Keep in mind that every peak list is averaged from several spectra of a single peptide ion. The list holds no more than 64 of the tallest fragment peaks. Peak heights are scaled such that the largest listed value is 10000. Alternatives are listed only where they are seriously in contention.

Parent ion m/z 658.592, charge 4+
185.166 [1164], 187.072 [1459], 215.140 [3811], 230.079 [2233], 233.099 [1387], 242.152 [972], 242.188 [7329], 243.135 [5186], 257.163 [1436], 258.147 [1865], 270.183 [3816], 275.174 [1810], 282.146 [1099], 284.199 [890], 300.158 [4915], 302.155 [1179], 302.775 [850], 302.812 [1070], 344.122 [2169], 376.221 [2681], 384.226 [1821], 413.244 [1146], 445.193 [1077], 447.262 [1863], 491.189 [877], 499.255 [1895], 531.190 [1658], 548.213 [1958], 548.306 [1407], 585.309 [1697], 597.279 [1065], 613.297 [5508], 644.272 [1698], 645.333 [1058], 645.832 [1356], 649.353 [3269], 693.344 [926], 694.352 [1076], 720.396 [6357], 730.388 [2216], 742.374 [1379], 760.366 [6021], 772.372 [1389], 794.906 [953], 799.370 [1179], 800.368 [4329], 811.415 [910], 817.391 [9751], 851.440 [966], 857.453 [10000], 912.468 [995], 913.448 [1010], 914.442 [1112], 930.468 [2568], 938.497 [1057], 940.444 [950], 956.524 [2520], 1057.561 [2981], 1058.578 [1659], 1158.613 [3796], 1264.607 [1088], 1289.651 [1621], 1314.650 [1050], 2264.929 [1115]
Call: [Carbamidomethyl]-VINDNFGIIEGLMTTVHATTATQK (0.99)
Mods: carbamidomethylation on the N-terminus
Chemical formula: C114H187N31O38S
Calculated monoisotopic mass: 2630.3374 Da
Intensity explained: 86%
Residues whose order the peaks leave open: V1-I2, G11-L12, Q23-K24
Fragment annotation:
185.166 [1164] <?>, 187.072 [1459] <int EG>, 215.140 [3811] <int IE-CO>, 230.079 [2233] <int ND>, 233.099 [1387] <int MT>, 242.152 [972] <?>, 242.188 [7329] <a2>, 243.135 [5186] <int IE>, 257.163 [1436] <y2-H2O>, 258.147 [1865] <y2-NH3>, 270.183 [3816] <b2>, 275.174 [1810] <y2>, 282.146 [1099] <int IEG-H2O>, 284.199 [890] <int GII>, 300.158 [4915] <int IEG>, 302.155 [1179] <int GLM>, 302.775 [850] <?>, 302.812 [1070] <?>, 344.122 [2169] <int NDN>, 376.221 [2681] <y3>, 384.226 [1821] <b3>, 413.244 [1146] <int GIIE>, 445.193 [1077] <?>, 447.262 [1863] <y4>, 491.189 [877] <int NDNF>, 499.255 [1895] <b4>, 531.190 [1658] <?>, 548.213 [1958] <?>, 548.306 [1407] <y5>, 585.309 [1697] <a5>, 597.279 [1065] <?>, 613.297 [5508] <b5>, 644.272 [1698] <?>, 645.333 [1058] <y12²⁺>, 645.832 [1356] <y12²⁺+i>, 649.353 [3269] <y6>, 693.344 [926] <?>, 694.352 [1076] <?>, 720.396 [6357] <y7>, 730.388 [2216] <y14²⁺>, 742.374 [1379] <?>, 760.366 [6021] <b6>, 772.372 [1389] <?>, 794.906 [953] <y15²⁺>, 799.370 [1179] <b7-H2O>, 800.368 [4329] <b7-NH3>, 811.415 [910] <?>, 817.391 [9751] <b7>, 851.440 [966] <y16²⁺>, 857.453 [10000] <y8>, 912.468 [995] <b8-H2O>, 913.448 [1010] <b8-NH3>, 914.442 [1112] <b8-NH3+i>, 930.468 [2568] <b8>, 938.497 [1057] <y9-H2O>, 940.444 [950] <?>, 956.524 [2520] <y9>, 1057.561 [2981] <y10>, 1058.578 [1659] <y10+i>, 1158.613 [3796] <y11>, 1264.607 [1088] <?>, 1289.651 [1621] <y12>, 1314.650 [1050] <?>, 2264.929 [1115] <?>

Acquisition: Sampled organism(s): Escherichia coli. The peptide ions were fragmented by HCD.